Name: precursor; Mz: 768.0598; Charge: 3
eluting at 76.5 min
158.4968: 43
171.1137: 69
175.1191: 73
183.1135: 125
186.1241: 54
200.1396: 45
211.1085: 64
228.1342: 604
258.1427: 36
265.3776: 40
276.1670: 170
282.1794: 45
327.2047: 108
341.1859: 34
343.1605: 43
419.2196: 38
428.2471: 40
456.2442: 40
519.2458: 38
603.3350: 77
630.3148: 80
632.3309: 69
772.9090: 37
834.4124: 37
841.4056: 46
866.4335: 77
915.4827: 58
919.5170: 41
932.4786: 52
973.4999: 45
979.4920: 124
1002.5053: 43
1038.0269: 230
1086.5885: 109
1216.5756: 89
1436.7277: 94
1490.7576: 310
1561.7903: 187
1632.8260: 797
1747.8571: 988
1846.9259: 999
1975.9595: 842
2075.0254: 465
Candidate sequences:
#1 LNVEVDAAPAVDLNQVLNETR, carrying a sodium ion in place of a proton (+21.982 Da) at an undetermined site (prob. 90%)
Protein: Keratin, type I cuticular Ha3-II (KRT33B, Q14525)
Location: 209-229
Peak annotations:
m/z 171.1137: int. AV
m/z 175.1191: y1+
m/z 200.1396: a2+
m/z 211.1085: b2-NH3+
m/z 228.1342: b2+
m/z 276.1670: y2+
m/z 327.2047: b3+
m/z 343.1605: int. NVE
m/z 428.2471: a4+
m/z 456.2442: b4+
m/z 519.2458: y4+
m/z 632.3309: y5+
m/z 973.4999: y8+
m/z 979.4920: y18-H2O++
m/z 1038.0269: y19++
m/z 1086.5885: y9+
m/z 1216.5756: b12+
m/z 1490.7576: y13+
m/z 1561.7903: y14+
m/z 1632.8260: y15+
m/z 1747.8571: y16+
m/z 1846.9259: y17+
m/z 1975.9595: y18+
m/z 2075.0254: y19+

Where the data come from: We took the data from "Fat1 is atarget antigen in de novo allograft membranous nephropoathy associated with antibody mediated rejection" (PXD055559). Organism of origin: Homo sapiens. Experimental condition: material: kidney allograft glomeruli (laser-microdissected, FFPE). Enzymatic digestion was performed using trypsin. Note that the instrument was Q Exactive.